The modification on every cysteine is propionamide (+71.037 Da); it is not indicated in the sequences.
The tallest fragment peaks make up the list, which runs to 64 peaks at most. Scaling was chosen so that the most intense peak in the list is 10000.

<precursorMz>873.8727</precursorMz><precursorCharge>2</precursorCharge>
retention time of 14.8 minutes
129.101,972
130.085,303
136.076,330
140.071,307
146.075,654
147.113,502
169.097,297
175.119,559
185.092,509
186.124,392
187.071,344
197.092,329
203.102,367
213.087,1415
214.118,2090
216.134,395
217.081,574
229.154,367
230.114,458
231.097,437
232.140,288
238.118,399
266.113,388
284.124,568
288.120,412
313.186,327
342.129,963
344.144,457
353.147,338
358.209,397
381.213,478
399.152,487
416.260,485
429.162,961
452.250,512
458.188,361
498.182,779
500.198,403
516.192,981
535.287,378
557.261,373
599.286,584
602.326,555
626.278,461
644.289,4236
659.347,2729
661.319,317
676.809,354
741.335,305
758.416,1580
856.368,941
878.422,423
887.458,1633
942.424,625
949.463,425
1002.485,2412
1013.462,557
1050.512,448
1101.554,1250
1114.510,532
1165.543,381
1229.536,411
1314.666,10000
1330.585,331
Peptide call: ETADTDTADQ[Deamidated]VM[Oxidation]ASFK
Est. probability: 95%
Alternative assignments: none found
Error: +0.4 ppm
Matched intensity: 21%
Bond coverage: 10 of 15
From protein: Alpha-actinin-1 (ACTN1, P12814)
Position in protein: 819-834
Organism: Homo sapiens
Measured neutral mass: 1745.731 Da
Residues the ladder does not order: E1-T2, A3-D4, D9-V11, S14-F15
Interpreted peaks:
m/z 213.09: b2-H2O
m/z 129.10: y1-H2O
m/z 942.42: y8
m/z 599.29: y5
m/z 284.12: b3-H2O
m/z 1013.46: y9
m/z 1114.51: y10
m/z 452.25: y4
m/z 147.11: y1
m/z 399.15: b4-H2O
m/z 381.21: y3
m/z 1050.51: y10-CH4SO
m/z 231.10: b2
m/z 949.46: y9-CH4SO
m/z 878.42: y8-CH4SO
m/z 1229.54: y11
m/z 500.20: b5-H2O
m/z 1165.54: y11-CH4SO
m/z 535.29: y5-CH4SO
m/z 203.10: a2
m/z 1330.59: y12
m/z 130.09: y1-NH3

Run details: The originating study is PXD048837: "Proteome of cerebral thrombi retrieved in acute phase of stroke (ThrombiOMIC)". organism=Homo sapiens. Sample details: material: cerebral thrombus; clinical group: acute ischemic stroke with large vessel occlusion; treatment: mechanical thrombectomy; extract: gel portion 130-40 kDa, in-gel tryptic digest. The proteins had been digested by trypsin. Acquisition: HCD on Q Exactive.